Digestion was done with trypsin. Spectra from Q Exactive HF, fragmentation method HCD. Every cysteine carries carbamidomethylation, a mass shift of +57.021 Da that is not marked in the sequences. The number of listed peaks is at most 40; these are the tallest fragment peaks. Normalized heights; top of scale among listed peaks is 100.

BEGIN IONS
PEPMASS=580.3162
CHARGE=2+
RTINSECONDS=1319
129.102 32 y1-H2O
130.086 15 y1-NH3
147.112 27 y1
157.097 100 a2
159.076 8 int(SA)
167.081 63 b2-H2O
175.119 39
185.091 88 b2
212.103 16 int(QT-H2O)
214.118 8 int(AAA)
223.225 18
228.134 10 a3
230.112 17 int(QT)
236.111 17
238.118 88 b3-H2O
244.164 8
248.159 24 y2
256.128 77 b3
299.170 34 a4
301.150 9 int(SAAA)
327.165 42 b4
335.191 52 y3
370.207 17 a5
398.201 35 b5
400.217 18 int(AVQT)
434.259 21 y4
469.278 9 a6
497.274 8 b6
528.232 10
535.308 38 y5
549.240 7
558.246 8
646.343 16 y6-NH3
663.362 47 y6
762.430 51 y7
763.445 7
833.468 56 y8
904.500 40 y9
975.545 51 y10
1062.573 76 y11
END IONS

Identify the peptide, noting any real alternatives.
  PSAAAVQTVSTK | 99%

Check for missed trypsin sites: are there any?
None were missed.

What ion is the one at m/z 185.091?
m/z 185.091 is labelled b2, which refers to the first 2 residues (PS), charge 1+.